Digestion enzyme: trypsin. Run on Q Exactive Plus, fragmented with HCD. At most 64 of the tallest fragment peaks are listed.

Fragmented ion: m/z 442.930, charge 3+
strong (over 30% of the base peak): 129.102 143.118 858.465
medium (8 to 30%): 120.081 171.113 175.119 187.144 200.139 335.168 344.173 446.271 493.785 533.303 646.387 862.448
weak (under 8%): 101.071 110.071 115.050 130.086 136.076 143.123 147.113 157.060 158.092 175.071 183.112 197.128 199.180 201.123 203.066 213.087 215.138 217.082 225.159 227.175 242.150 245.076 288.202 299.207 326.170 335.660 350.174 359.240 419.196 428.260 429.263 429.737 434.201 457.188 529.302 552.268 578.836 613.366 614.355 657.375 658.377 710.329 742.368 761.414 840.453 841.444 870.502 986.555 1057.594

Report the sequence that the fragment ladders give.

The precursor has m/z 442.930 and charge 3+, which gives a neutral mass of 1325.768 Da.

y ions, from the C-terminus, starting at water plus a proton (19.018):
y1 175.119: +156.101 = R
y2 288.202: +113.083 = L/I
y3 359.240: +71.038 = A
y4 446.271: +87.031 = S
y5 533.303: +87.032 = S
y6 646.387: +113.084 = L/I
y7 761.414: +115.027 = D
y8 858.465: +97.051 = P
y9 986.555: +128.090 = K
y10 1057.594: +71.039 = A
Remainder from the last y ion to MH+: 269.18 = a gap (could be L/I + R, in either order)

These singly charged ions give only part of the sequence: (269.18 Da)AKPDLSSALR. Read L as L or I.

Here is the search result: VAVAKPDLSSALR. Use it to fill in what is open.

- VAV: calculated 269.174, observed 269.18
Whole peptide: calculated 1325.767 Da, measured 1325.768.

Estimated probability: 99%
Matched peaks: 143.118 (a2); 157.060 (int(SS-H2O)); 158.092 (y1-NH3); 171.113 (b2); 175.071 (int(SS)); 175.119 (y1); 183.112 (int(LS-H2O)); 200.139 (int(AK)); 201.123 (int(LS)); 213.087 (int(PD)); 242.150 (int(AVA)); 288.202 (y2); 299.207 (int(VAK)); 326.170 (int(PDL)); 359.240 (y3); 428.260 (y4-H2O); 429.737 (y8++); 446.271 (y4); 493.785 (y9++); 529.302 (y10++); 533.303 (y5); 578.836 (y11++); 614.355 (y12++); 646.387 (y6); 761.414 (y7); 840.453 (y8-H2O); 841.444 (y8-NH3); 858.465 (y8); 986.555 (y9); 1057.594 (y10)